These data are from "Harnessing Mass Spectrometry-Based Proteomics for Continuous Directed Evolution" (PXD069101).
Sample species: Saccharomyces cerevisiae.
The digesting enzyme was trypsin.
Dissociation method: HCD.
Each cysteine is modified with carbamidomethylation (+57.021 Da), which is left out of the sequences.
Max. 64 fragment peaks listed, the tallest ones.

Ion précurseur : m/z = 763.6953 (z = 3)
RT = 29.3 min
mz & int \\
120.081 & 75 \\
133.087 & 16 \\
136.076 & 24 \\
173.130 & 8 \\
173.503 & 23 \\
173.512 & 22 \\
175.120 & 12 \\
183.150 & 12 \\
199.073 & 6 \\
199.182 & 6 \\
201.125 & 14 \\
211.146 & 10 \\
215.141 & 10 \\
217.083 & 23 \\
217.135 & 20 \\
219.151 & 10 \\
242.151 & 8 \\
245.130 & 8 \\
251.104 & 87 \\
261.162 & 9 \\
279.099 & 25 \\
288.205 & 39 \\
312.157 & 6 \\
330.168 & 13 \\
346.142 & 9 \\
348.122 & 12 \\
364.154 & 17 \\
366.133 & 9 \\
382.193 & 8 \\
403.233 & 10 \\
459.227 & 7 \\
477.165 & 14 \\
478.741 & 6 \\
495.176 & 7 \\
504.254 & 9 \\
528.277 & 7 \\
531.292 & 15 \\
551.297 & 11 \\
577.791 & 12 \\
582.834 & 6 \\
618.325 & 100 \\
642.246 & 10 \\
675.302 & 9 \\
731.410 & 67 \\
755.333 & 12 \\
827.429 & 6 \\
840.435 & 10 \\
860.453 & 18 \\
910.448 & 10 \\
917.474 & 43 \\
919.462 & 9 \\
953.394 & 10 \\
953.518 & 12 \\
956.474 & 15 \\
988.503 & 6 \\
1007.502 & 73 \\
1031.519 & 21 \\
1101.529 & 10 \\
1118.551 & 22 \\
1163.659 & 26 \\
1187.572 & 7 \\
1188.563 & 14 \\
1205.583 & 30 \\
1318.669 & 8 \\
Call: DYSEFLSELSSNGEISQDLR (prob. 0.99)
Precursor error: +8.6 ppm; Organism: Saccharomyces cerevisiae
Fragment matches: 120.08 immonium F, 136.08 immonium Y, 173.13 internal LS-28, 175.12 y1, 199.07 internal SE-18, 201.13 internal LS, 217.08 internal SE, 251.10 a2, 261.16 internal FL, 279.10 b2, 288.21 y2, 312.16 internal LSE-18, 330.17 internal LSE, 346.14 internal SEF-18, 348.12 b3-18, 364.15 internal SEF, 366.13 b3, 403.23 y3, 477.17 b4-18, 495.18 b4, 531.29 y4, 618.33 y5, 642.25 b5, 731.41 y6, 755.33 b6, 860.45 y7, 917.47 y8, 953.39 b8-18, 1031.52 y9, 1101.53 y10-17, 1118.55 y10, 1187.57 y11-18, 1188.56 y11-17, 1205.58 y11, 1318.67 y12